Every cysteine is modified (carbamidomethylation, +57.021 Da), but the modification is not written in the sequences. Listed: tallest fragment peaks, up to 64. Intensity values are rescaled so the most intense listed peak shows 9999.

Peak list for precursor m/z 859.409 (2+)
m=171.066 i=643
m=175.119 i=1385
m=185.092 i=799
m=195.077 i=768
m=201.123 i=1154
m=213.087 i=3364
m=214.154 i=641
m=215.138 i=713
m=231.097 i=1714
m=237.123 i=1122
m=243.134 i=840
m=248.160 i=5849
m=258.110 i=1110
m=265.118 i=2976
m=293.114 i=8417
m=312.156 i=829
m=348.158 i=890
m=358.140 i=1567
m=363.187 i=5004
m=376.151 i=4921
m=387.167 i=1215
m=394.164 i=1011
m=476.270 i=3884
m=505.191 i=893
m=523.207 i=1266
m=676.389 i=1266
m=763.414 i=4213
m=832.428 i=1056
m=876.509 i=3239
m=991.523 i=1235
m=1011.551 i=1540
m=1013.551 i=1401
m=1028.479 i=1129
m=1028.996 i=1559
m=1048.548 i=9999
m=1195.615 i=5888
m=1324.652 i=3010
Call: ETYEFGDLSTVIDTK
Estimated confidence: confident
Other contenders: none
PTMs: none
Monoisotopic mass: 1716.8094 Da
Share of listed intensity explained: 80%
Bonds covered: 11 of 14
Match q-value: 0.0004
Protein: Uncharacterized protein (THAPSDRAFT_5456, B8C2Y9)
Residues: 181-195
Neutral mass: 1716.803 Da
Order not fixed by the main ion series: E1-T2, T10-V11, T14-K15
Ion assignments: {"y10": 1048.548, "int. YE": 293.114, "y11": 1195.615, "y2": 248.160, "y3": 363.187, "b3-H2O": 376.151, "y7": 763.414, "y4": 476.270, "b2-H2O": 213.087, "y8": 876.509, "y12": 1324.652, "int. TY": 265.118, "b2": 231.097, "b4": 523.207, "y6": 676.389, "y9": 991.523, "int. LS": 201.123, "int. TY-CO": 237.123, "b3": 394.164, "b4-H2O": 505.191}

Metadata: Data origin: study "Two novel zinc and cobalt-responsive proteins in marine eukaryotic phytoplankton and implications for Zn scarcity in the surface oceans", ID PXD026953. Conditions of this sample: organism: Thalassiosira pseudonana; strain: CCMP1335; material: whole cells; treatment: cobalt added (no zinc); time: log phase; medium: EDTA-buffered trace metal seawater medium. Proteins were subjected to digestion with trypsin. The mass spectrometer used for acquisition was Q Exactive.